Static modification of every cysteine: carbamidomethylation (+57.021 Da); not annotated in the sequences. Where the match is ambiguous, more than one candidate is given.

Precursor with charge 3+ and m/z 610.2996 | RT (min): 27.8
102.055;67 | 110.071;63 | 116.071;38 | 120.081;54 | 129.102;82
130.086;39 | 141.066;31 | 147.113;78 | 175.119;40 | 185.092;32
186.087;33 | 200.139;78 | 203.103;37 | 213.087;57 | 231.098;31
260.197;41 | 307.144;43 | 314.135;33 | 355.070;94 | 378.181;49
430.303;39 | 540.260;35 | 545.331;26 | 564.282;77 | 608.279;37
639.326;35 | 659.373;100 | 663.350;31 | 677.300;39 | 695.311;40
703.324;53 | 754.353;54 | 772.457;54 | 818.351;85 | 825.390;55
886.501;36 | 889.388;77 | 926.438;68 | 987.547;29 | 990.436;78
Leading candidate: unidentified
Neutral mass: 1827.877 Da

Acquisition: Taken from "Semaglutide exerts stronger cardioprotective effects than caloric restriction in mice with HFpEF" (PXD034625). Taxon: Mus musculus. Protein cleavage by trypsin. Spectra were acquired by HCD fragmentation.